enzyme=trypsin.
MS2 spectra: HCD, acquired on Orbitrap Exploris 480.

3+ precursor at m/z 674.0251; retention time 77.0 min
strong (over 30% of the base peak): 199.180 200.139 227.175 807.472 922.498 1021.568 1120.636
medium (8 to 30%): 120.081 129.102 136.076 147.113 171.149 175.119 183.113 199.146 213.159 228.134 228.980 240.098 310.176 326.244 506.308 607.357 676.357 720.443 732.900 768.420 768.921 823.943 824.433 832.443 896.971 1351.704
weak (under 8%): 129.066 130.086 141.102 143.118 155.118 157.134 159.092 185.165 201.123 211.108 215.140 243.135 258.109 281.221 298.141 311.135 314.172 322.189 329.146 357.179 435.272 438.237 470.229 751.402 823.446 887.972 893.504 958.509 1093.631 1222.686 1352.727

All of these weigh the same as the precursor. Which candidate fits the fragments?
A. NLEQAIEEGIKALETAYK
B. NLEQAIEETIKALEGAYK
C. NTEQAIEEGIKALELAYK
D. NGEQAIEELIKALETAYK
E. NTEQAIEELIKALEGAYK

(B)
Matches among the b and y ions: 12 for A, 14 for B, 3 for C, 2 for D and 4 for E.

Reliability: very strong
Fragment matches: 147.113 (y1+) | 310.176 (y2+) | 438.237 (y4+) | 751.402 (y7+) | 1093.631 (y10+) | 1222.686 (y11+) | 1351.704 (y12+) | 676.357 (y12++) | 732.900 (y13++) | 768.420 (y14++) | 832.443 (y15++) | 896.971 (y16++) | 228.134 (b2+) | 357.179 (b3+) | 129.102 (y1-H2O+) | 130.086 (y1-NH3+) | 823.446 (y15-H2O++) | 823.943 (y15-NH3++) | 887.972 (y16-H2O++) | 211.108 (b2-NH3+) | 200.139 (a2+) | 240.098 (internal-EGA-H2O) | 258.109 (internal-EGA) | 311.135 (internal-EQA-H2O) | 314.172 (internal-AIE) | 329.146 (internal-EQA) | 136.076 (imm. Y) | 768.921 (y14++ isotope)